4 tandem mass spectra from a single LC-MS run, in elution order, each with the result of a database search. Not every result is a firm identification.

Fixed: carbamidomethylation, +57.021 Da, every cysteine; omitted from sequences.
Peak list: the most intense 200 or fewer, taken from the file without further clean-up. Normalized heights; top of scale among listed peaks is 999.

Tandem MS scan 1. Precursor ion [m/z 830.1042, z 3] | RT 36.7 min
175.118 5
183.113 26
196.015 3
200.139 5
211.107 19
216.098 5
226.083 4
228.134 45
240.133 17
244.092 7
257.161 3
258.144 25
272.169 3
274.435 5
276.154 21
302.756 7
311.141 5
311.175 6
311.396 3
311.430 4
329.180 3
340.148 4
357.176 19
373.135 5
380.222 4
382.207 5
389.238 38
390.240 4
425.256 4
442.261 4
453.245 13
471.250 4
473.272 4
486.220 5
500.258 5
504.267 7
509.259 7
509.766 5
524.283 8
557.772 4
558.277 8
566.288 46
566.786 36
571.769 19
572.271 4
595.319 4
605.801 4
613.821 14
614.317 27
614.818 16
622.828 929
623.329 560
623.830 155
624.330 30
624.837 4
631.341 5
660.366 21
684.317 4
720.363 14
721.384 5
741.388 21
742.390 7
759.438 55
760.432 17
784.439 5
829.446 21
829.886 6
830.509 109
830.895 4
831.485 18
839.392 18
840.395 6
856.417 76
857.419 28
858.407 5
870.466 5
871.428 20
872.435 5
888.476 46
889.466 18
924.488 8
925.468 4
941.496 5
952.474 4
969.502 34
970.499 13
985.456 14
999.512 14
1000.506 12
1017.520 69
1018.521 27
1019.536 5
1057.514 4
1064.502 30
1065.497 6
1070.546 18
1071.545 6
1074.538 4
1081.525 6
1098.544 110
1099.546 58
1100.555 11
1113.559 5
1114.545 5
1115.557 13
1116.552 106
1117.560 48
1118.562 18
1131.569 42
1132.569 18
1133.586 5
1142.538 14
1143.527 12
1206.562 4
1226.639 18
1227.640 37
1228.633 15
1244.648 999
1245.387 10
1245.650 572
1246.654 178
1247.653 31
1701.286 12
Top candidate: unassigned
Measured neutral mass: 2487.291 Da

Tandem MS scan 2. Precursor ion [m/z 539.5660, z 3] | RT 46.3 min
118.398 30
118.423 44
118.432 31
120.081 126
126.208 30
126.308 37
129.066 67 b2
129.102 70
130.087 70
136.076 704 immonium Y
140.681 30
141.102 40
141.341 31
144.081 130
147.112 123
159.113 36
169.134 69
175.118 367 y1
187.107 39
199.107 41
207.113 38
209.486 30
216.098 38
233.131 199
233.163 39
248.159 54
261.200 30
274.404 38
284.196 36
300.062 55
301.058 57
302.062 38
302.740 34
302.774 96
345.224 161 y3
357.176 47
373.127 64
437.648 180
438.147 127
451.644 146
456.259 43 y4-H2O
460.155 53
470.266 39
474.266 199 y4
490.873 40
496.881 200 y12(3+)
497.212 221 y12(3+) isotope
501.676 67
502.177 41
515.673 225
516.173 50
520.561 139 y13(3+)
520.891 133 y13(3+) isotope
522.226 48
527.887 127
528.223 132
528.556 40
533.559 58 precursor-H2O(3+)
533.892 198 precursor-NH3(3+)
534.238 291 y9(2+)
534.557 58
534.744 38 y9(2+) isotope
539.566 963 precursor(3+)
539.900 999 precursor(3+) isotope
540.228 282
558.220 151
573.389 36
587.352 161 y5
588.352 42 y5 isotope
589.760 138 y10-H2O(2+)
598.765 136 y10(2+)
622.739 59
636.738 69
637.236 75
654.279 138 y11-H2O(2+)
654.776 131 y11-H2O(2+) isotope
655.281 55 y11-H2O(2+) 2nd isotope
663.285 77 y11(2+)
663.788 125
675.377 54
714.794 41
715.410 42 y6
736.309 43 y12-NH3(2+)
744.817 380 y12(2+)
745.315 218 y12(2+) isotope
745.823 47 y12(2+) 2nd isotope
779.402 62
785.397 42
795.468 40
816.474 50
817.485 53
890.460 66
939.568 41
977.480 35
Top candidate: GAYEEGQEQLEAVR plus a calcium ion in place of two protons (+37.947 Da), site not determined, 90%
Measured neutral mass: 1615.676 Da

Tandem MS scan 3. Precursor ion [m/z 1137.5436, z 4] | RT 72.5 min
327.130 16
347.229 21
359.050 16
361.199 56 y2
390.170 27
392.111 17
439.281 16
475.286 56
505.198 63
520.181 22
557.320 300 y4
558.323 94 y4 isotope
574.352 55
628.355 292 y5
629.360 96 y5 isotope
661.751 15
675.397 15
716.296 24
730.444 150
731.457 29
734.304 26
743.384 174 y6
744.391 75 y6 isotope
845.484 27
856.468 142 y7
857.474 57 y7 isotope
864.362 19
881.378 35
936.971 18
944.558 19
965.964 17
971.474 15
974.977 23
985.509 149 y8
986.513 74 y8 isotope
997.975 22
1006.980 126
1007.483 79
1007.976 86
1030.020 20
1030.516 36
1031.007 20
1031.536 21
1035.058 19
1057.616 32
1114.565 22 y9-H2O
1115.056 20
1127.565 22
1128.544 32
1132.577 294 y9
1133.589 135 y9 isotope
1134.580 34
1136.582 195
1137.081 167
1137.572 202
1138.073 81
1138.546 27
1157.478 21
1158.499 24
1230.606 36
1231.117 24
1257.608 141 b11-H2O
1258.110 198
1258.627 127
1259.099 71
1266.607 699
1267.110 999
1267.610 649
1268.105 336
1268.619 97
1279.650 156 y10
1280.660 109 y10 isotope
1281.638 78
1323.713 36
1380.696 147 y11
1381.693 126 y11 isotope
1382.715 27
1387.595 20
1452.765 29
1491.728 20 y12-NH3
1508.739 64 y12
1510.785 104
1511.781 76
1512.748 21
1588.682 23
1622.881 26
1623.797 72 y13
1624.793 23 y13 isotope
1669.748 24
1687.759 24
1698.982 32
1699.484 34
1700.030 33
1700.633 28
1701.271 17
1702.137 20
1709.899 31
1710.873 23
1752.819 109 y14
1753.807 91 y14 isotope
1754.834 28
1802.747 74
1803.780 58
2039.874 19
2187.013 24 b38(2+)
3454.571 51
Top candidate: THHLVTVEN[Deamidated]GWPQHGVGAEICARIMEDQTFFELDAPVWR, 65%; alternatively THHLVTVENGWPQHGVGAEICARIMEDQTFFELDAPVWR with an M+1 precursor, 10%; alternatively THHLVTVENGWPQ[Deamidated]HGVGAEICARIMEDQTFFELDAPVWR, 10%
Deamidation and a 13C precursor both add about 1 Da.
Measured neutral mass: 4546.145 Da

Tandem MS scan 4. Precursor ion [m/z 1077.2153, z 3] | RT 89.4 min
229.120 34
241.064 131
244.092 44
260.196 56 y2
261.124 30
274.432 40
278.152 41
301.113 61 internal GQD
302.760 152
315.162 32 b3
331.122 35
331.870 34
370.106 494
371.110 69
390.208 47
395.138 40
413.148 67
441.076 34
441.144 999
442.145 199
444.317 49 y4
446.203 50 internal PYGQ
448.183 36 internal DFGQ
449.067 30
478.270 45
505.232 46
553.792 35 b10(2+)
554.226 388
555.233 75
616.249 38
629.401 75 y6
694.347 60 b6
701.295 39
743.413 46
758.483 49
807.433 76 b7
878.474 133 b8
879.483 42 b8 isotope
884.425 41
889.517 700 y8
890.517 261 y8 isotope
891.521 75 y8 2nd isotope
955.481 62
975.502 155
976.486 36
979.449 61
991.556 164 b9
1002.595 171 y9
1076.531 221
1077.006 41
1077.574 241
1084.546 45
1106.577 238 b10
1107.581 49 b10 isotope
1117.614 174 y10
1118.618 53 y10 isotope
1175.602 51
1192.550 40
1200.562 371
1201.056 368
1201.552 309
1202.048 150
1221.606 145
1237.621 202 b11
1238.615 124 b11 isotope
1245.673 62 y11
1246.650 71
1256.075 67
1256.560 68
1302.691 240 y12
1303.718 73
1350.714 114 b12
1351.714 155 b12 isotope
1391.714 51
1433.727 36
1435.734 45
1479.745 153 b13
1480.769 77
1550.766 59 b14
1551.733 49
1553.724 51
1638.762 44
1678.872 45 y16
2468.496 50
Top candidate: LSNLEHLALDMIEAGGDFGQDLPYGQALIK with an M+1 precursor, 99%
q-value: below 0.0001 | Measured neutral mass: 3228.624 Da (M+1 peak)

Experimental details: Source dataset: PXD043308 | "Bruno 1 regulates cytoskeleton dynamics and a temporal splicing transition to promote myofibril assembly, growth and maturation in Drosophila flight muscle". The specimen is from Drosophila melanogaster. Sample details: material: flight muscle. The protease here was trypsin. Precursors were fragmented using HCD; instrument: Q Exactive HF.